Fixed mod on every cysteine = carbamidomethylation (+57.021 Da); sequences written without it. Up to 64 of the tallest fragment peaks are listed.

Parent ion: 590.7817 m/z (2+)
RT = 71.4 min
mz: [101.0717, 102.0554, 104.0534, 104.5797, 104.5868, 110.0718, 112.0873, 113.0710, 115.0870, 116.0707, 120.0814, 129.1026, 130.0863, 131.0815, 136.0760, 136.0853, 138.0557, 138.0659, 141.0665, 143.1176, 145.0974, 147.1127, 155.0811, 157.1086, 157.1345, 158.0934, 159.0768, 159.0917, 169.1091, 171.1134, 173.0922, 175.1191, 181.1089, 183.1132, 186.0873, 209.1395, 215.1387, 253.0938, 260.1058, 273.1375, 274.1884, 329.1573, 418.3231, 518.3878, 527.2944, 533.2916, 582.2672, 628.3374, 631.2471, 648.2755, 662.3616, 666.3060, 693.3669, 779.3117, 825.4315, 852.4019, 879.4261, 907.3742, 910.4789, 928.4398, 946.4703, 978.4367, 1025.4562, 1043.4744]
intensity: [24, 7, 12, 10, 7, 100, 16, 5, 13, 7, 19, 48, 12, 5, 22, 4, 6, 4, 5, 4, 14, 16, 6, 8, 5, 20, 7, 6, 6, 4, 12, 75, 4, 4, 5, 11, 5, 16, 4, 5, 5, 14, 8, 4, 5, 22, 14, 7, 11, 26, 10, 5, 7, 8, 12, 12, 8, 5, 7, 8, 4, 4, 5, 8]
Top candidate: RGDGFDMQVR
Conf.: 0.99
Mods: none | Chemical formula: C48H77N17O16S | Theoretical neutral mass: 1179.5455 Da | Error: +2.8 ppm | Share of listed intensity explained: 37% | Bond coverage: 5 of 9 | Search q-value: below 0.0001 | Protein: 4-phosphoerythronate dehydrogenase (pdxB_5, A0ABR4RCS5)
Annotated peaks:
175.1191: y_1
274.1884: y_2
533.2916: y_4
852.4019: y_7
329.1573: b_3
648.2755: b_6
779.3117: b_7
907.3742: b_8
157.1086: y_1-H2O
158.0934: y_1-NH3
631.2471: b_6-NH3
582.2672: parent-NH3(2+)
101.0717: Q immonium
104.0534: M immonium
112.0873: R-NH3 immonium
120.0814: F immonium

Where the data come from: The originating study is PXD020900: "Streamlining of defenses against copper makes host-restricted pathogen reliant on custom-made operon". Sample from Bordetella bronchiseptica. Sample conditions: material: cells; medium: Stainer-Scholte medium. Digestion: trypsin. For these measurements the instrument was Q Exactive.